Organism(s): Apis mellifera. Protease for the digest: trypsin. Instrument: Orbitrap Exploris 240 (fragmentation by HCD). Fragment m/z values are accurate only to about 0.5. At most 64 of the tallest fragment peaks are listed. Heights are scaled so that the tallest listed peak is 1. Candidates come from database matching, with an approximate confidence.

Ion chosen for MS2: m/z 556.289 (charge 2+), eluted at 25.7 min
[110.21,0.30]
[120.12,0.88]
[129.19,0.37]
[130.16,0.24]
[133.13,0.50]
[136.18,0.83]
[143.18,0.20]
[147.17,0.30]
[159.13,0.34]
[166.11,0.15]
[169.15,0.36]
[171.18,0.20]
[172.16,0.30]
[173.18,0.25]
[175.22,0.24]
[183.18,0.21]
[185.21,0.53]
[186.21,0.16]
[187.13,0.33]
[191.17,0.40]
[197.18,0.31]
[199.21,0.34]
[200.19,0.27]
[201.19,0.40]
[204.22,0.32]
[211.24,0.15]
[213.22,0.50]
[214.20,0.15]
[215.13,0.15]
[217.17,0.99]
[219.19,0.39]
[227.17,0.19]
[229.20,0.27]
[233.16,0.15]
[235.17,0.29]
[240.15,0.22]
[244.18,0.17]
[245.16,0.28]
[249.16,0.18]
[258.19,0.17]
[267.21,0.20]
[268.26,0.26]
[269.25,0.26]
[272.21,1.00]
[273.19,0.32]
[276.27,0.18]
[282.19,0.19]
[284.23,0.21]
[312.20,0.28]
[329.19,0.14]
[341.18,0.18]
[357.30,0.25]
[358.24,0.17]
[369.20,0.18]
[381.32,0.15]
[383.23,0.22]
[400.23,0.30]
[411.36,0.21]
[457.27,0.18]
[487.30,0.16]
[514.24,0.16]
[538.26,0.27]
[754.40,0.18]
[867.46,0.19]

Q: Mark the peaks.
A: y1-H2O = 129.19; imm(Y) = 136.18; y1 = 147.17; a2 = 217.17; b2-H2O = 227.17; b2 = 245.16; y2-H2O = 258.19; y2 = 276.27; b4 = 457.27; y6 = 754.40; y7 = 867.46

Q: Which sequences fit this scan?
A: MLLVDTYEK
Estimated confidence: confident

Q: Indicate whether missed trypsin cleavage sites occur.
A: The peptide contains none.

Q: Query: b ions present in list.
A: b2 and b4.

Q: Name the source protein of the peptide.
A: glutamate synthase (NADH) (LOC413372, A0A7M7L285), residues 412 to 420.

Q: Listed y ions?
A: y1, y2, y6 and y7.